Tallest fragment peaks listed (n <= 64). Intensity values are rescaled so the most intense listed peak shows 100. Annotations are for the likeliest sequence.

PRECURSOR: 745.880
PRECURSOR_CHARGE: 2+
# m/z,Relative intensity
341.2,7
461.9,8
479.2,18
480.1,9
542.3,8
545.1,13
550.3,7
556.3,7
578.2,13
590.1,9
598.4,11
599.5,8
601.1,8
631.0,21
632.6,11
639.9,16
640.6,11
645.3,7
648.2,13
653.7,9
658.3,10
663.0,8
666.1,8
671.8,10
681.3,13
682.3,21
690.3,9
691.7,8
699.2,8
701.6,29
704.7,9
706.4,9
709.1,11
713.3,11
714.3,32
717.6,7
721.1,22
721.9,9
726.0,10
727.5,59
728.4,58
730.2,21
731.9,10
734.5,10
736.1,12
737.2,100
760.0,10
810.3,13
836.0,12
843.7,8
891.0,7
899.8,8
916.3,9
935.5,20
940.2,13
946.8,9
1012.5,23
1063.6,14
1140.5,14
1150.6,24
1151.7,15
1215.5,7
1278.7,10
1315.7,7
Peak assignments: y(4) at 479.2, y(5) +V at 578.2, y(8) +DEL at 935.5, y(9) +Q at 1063.6, y(10) +S at 1150.6, y(11) +Q at 1278.7, y(11)^2 at 639.9, b(3) +VLQ at 341.2, b(5) +SQ at 556.3, b(9) at 1012.5, b(10) +Q at 1140.5, parent-18^2 at 737.2, y(10) 13C at 1151.7
Peptide call: VLQSQDELVQGM[+15.9949]K
Posterior probability: 99%
PTMs: oxidation on M12; Monoisotopic mass: 1489.7446 Da; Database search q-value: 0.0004; Taxon: Ceratopteris richardii; Neutral mass: 1489.745 Da

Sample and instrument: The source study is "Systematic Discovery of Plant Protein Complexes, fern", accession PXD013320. The sample was taken from Ceratopteris richardii. Sample details: run type: fraction series; material: frond extract; extract: native extract, size exclusion chromatography. The proteins had been digested by trypsin. These spectra were measured on Orbitrap Fusion. Low-resolution MS/MS; allow 0.5 m/z on fragment masses.